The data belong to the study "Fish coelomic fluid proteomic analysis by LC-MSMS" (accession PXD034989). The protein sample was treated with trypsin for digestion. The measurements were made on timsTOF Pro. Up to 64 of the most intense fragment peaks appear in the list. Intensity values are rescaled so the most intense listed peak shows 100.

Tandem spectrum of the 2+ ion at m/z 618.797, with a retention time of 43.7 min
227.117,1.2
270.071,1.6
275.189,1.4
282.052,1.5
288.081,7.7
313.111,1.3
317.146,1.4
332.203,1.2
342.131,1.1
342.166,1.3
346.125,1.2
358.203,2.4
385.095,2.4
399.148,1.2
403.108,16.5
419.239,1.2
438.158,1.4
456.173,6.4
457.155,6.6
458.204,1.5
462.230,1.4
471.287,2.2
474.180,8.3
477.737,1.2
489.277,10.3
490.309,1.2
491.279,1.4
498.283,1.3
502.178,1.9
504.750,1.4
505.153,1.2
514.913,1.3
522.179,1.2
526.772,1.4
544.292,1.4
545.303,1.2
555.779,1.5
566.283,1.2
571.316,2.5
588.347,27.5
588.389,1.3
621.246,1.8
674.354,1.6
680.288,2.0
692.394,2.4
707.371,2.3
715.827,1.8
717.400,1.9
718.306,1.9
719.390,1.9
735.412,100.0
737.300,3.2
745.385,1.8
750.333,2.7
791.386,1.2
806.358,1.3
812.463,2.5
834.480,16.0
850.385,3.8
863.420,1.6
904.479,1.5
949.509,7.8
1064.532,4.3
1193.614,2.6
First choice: GDDDVFVNTVR [99%]
Mods: none; Formula: C52H81N15O20; Backbone bonds with an ion: 6 of 10; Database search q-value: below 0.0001; Precursor neutral mass: 1235.579 Da; Order not shown by the fragments: G1-D2, N8-R11
Assignments: 735.412 y6, 588.347 y5, 403.108 b4, 834.480 y7, 489.277 y4, 474.180 a5, 949.509 y8, 288.081 b3, 1064.532 y9, 571.316 y5-NH3, 385.095 b4-H2O, 358.203 y3-NH3, 502.178 b5, 717.400 y6-H2O, 270.071 b3-H2O, 462.230 internal FVNT